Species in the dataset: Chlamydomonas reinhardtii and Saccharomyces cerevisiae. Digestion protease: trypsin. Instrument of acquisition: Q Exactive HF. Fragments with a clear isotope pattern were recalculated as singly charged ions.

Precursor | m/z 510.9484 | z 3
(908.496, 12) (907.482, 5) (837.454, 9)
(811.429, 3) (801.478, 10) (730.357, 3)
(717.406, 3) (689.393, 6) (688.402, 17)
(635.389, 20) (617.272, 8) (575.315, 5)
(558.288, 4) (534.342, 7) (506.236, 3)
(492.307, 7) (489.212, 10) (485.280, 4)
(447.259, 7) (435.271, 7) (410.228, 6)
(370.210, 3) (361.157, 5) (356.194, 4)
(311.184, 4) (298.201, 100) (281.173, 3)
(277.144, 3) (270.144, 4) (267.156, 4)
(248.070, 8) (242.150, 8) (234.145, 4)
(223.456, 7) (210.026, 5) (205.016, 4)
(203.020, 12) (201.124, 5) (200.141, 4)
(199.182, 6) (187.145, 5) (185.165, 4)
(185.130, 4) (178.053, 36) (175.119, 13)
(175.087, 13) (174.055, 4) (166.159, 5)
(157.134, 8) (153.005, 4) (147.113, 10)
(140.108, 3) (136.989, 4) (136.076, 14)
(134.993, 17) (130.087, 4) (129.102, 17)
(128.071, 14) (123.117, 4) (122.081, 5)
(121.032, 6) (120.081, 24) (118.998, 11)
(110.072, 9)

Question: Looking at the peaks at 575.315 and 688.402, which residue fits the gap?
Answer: The gap comes to 113.087. The residue that fits is leucine or isoleucine (L/I), residue mass 113.084.

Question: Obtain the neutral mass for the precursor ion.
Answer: 1529.823 Da, obtained as 3 × (m/z − 1.00728).

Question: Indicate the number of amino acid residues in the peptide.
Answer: 13 residues in total.

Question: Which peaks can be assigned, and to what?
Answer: 129.102 (y1-H2O) | 688.402 (y6) | 801.478 (y7) | 489.212 (b4) | 147.113 (y1) | 617.272 (b5) | 248.070 (b2) | 447.259 (y4) | 361.157 (b3) | 575.315 (y5) | 130.087 (y1-NH3) | 234.145 (y2) | 558.288 (y5-NH3) | 730.357 (b6)

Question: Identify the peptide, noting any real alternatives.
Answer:
- SC[Carbamidomethyl]LQQLILQNVSK (very high, 99%)

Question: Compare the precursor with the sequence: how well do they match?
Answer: From the calculated m/z, 510.9485, an error of -0.1 ppm follows.

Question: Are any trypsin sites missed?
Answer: No, none.

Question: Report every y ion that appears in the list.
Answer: y1, y2, y4, y5, y6 and y7.